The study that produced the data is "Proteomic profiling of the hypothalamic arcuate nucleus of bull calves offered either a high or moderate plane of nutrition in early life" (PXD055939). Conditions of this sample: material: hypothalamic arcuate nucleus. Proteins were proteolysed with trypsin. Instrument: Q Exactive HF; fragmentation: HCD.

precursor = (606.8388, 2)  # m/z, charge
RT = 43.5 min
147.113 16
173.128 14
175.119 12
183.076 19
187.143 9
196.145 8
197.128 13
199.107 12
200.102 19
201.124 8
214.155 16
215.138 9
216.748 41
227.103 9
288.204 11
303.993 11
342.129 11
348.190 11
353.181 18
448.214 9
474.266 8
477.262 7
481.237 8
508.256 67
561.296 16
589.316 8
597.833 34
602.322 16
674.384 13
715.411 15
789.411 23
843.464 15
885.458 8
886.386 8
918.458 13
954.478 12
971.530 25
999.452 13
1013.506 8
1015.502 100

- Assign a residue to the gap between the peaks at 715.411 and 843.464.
  The step is 128.053; glutamine (Q) has residue mass 128.059 and matches it.

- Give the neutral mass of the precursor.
  1211.663 Da. Working: subtract the proton mass 1.00728 from the m/z, then multiply by 2.

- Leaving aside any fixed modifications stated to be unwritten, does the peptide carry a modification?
  Nope.

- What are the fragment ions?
  175.12 y1, 214.16 a2, 288.20 y2, 353.18 b3-17, 474.27 y4, 477.26 y8-18(2+), 481.24 b4-17, 597.83 precursor-18(2+), 602.32 y5, 715.41 y6, 843.46 y7, 971.53 y8

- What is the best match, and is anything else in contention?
  * QIQQLQGELR: 0.99
Likely co-fragmented peptide: AQPEDIISEGR/2 at m/z 607.80, with 200.10 b2, 448.21 y4, 561.30 y5, 674.38 y6, 789.41 y7, 918.46 y8, 1015.50 y9